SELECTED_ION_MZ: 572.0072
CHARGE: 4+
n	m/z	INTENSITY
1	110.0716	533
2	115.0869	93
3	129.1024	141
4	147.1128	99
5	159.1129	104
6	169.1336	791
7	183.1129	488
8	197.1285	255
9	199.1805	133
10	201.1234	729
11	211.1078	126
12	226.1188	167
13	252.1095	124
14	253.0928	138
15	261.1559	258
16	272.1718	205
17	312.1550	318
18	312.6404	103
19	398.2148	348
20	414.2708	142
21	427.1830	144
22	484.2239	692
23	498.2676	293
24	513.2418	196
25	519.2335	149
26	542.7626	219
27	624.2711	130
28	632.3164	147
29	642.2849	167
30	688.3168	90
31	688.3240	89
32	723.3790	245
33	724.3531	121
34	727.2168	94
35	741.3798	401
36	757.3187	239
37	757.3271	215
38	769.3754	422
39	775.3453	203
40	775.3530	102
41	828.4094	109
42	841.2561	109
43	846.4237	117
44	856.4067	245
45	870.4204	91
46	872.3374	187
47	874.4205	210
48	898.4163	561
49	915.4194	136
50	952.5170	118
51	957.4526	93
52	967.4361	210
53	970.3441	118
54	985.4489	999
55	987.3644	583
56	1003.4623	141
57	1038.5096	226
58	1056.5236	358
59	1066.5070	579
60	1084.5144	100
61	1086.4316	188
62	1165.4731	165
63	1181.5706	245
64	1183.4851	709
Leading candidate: EVGNHLHESVPVDDDEDHNK
ID confidence: 99%
Modifications: none | Formula: C94H141N29O38 | Precursor mass error: +0.2 ppm | Bond coverage: 11 of 19 | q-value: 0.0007
Fragment matches: 985.4489: b(9)-H2O, 169.1336: internal VP-CO, 201.1234: a(2), 1183.4851: y(10), 987.3644: y(8), 898.4163: b(8)-H2O, 110.0716: H immonium, 769.3754: b(7)-H2O, 398.2148: y(3), 312.1550: internal PVD, 261.1559: y(2), 197.1285: internal VP, 1181.5706: b(11)-H2O, 757.3187: y(6), 542.7626: b(10)-H2O++, 513.2418: y(4), 1086.4316: y(9), 872.3374: y(7), 642.2849: y(5), 1165.4731: y(10)-H2O, 519.2335: b(5)-H2O, 632.3164: b(6)-H2O, 427.1830: internal PVDD, 129.1024: y(1)-H2O, 1003.4623: b(9), 253.0928: internal DH, 624.2711: y(5)-H2O, 211.1078: b(2)-H2O, 252.1095: internal NH, 970.3441: y(8)-NH3, 312.6404: y(5)-H2O++, 1084.5144: b(10)-H2O, 147.1128: y(1)

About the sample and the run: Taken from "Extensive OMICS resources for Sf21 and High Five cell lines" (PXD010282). Species in the dataset: Spodoptera frugiperda and Trichoplusia ni. Protease: trypsin. Note that fragments of known charge are reported as if singly charged.